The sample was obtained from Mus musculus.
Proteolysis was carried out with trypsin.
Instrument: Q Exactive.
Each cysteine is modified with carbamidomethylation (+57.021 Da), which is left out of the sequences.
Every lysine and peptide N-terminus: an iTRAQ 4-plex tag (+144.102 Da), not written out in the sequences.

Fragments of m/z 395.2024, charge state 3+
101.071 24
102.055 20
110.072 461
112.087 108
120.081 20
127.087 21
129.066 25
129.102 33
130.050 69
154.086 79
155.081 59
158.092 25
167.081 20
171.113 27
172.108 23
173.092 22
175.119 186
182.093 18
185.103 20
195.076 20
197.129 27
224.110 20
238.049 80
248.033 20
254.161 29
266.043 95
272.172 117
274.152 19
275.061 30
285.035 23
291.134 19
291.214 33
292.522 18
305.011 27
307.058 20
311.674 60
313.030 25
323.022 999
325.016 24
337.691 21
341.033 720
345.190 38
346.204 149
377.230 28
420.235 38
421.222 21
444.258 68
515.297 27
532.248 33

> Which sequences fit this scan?
EAVAHENNR (confidence 99%)

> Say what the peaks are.
102.055 immonium E; 110.072 immonium H; 112.087 immonium R-NH3; 158.092 y(1)-NH3; 175.119 y(1); 274.152 b(1); 345.190 b(2); 444.258 b(3); 515.297 b(4); 532.248 y(4)

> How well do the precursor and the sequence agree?
Since the calculated m/z is 395.2027, the error works out to -0.8 ppm.

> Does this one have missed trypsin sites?
None present.

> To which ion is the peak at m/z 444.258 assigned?
That's b(3) at m/z 444.258, in other words the first 3 residues (EAV), charge 1+.